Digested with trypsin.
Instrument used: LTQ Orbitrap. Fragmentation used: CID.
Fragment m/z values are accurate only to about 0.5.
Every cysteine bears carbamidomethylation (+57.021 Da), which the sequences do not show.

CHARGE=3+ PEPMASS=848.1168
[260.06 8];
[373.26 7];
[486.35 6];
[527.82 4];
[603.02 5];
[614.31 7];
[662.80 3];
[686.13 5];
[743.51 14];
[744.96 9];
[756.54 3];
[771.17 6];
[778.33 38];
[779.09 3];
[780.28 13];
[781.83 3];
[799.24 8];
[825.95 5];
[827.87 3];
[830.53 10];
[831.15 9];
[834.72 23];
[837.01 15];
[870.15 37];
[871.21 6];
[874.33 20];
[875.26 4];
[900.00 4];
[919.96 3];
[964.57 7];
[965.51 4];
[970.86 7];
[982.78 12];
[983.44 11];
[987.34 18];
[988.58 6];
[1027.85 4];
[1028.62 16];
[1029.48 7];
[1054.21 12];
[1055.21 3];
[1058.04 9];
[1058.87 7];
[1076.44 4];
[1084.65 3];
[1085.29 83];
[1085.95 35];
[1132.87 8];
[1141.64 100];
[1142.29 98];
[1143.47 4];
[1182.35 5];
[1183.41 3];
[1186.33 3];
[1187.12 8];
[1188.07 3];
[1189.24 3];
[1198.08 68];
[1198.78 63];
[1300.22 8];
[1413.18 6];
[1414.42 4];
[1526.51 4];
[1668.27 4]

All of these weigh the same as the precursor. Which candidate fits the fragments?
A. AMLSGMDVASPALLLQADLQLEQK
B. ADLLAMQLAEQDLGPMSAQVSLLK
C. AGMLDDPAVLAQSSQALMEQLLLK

C
How many b and y ions match? 0 for A, 6 for B and 22 for C.

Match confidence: 0.99
Marked peaks:
1141.64 → b22(2+) or y21(2+)
1085.29 → b21(2+) or y20(2+)
1198.78 → b23(2+)
778.33 → b16(2+)
870.15 → b9
834.72 → b17(2+)
874.33 → y7
987.34 → y8
837.01 → y15(2+)
743.51 → y6
780.28 → y14(2+)
1054.21 → b11
983.44 → b10
744.96 → y13(2+)
1132.87 → b22-H2O(2+) or y21-H2O(2+)
260.06 → y2 or b3
614.31 → y5
486.35 → y4
771.17 → b8
871.21 → b9+i
1182.35 → b12
603.02 → b6
825.95 → b17-H2O(2+)
1027.85 → y19(2+)
875.26 → y7+i
1183.41 → b12+i
1055.21 → b11+i
827.87 → y15-H2O(2+)